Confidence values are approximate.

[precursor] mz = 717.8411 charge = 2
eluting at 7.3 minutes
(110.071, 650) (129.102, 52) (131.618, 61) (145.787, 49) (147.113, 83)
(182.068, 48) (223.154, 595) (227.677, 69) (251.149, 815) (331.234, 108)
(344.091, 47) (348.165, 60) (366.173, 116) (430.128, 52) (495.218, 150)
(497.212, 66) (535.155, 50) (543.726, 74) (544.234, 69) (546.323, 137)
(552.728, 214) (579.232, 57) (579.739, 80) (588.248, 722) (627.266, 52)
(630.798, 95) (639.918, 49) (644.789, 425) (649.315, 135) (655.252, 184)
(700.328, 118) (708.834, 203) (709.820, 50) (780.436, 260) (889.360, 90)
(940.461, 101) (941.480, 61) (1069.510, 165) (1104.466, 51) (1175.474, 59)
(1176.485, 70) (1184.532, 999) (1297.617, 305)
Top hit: HLDEC(cam)PHSQALK (confident)
PTMs: carbamidomethylation on C5
Molecular formula: C60H95N19O20S
Monoisotopic mass: 1433.6721 Da
Precursor error: -3.1 ppm
Explained intensity: 87%
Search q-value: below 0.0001
From protein: Anterior gradient protein 2 homolog (AGR2, O95994)
Species: Homo sapiens
Peptide ends: one end was not made by the enzyme
Residues whose order the peaks leave open: P6-H7, S8-Q9
Annotated peaks: y10 1184.53, b2 251.15, b10++ 588.25, Imm-H 110.07, a2 223.15, b11++ 644.79, y11 1297.62, y7 780.44, b9++ 552.73, precursor-H2O++ 708.83, b5 655.25, y9 1069.51, b4 495.22, y5 546.32, y11++ 649.32, b3 366.17, y3 331.23, y8 940.46, b7 889.36, y1 147.11, b10-NH3++ 579.74, b9-H2O++ 543.73, b10 M+1 1176.49, b3-H2O 348.17, b10 1175.47, y1-H2O 129.10

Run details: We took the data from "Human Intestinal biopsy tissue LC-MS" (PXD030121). The biological material was derived from Homo sapiens. Protease: trypsin. Instrument used: Orbitrap Exploris 480. Fragmentation used: HCD.